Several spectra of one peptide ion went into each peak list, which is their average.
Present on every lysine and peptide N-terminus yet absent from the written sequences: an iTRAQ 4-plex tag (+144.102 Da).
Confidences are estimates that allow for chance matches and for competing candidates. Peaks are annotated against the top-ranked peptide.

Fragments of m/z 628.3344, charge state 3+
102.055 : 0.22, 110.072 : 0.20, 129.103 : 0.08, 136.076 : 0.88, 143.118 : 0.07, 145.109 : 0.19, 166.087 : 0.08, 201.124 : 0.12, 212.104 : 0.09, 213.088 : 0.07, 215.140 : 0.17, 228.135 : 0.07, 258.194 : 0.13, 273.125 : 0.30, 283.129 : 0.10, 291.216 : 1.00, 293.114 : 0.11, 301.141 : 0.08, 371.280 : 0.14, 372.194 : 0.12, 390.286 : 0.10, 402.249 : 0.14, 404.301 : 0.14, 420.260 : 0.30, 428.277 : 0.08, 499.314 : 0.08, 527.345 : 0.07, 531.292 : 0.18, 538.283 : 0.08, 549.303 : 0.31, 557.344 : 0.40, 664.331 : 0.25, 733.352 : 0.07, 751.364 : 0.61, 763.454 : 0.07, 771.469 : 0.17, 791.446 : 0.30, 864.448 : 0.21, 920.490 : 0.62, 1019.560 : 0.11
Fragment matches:
mz,ion
291.216,y1
136.076,imm Y
920.490,b7
751.364,y5
557.344,b4
549.303,y3
791.446,b6
420.260,y2
664.331,y4
102.055,imm E
864.448,y6
145.109,intact tag
531.292,y3-H2O
402.249,y2-H2O
371.280,b2
258.194,b1
201.124,int LS
293.114,int YE
1019.560,b8
733.352,y5-H2O
763.454,a6
Peptide candidates:
* LIGEAYEVLSDEEK (99%)
PTMs: only the fixed ones
Formula: C78[13C]6H135N17[15N]2O29
Intensity explained: 75%

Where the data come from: Organism(s): Plasmodium falciparum. For these spectra the fragmentation method was HCD.